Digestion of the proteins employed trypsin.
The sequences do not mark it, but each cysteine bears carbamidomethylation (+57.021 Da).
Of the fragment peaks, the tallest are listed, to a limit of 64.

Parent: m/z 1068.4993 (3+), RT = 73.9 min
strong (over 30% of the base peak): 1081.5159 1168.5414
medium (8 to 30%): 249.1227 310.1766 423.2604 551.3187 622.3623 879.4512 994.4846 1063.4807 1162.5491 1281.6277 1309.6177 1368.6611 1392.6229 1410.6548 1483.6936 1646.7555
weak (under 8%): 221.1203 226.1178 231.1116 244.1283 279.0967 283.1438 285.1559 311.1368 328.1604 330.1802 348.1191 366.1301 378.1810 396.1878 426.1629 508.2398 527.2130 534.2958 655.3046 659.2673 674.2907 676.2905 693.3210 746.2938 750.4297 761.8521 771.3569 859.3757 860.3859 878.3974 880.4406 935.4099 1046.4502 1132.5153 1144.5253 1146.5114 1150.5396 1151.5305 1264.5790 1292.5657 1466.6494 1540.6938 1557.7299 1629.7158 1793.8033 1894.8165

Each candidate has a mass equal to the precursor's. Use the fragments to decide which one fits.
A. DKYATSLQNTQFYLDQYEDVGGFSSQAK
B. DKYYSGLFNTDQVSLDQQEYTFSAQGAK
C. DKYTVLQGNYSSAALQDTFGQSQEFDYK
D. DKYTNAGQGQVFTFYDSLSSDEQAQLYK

Choose D, DKYTNAGQGQVFTFYDSLSSDEQAQLYK. A count of matched b and y ions gives 2 for A, 1 for B, 4 for C and 24 for D.

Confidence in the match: secure, 99%
What each peak is:
ion	m/z
y2	310.1766
y3	423.2604
y4	551.3187
y5	622.3623
y7	879.4512
y8	994.4846
y9	1081.5159
y10	1168.5414
y11	1281.6277
y12	1368.6611
y13	1483.6936
y14	1646.7555
y15	1793.8033
b2	244.1283
b4	508.2398
b6	693.3210
b8	878.3974
b9	935.4099
b10	1063.4807
b11	1162.5491
b12	1309.6177
b12++	655.3046
b13	1410.6548
b14	1557.7299
y4-NH3	534.2958
y10-H2O	1150.5396
y10-NH3	1151.5305
y13-NH3	1466.6494
y14-NH3	1629.7158
b2-H2O	226.1178
b6-NH3	676.2905
b8-H2O	860.3859
b10-NH3	1046.4502
b11-H2O	1144.5253
b14-NH3	1540.6938
internal FT-H2O	231.1116
internal FT	249.1227
internal YD	279.0967
internal FY-CO	283.1438
internal GQV	285.1559
internal FY	311.1368
internal QAQ	328.1604
internal YDS-H2O	348.1191
internal YDS	366.1301
internal FYD	426.1629
internal TFYD	527.2130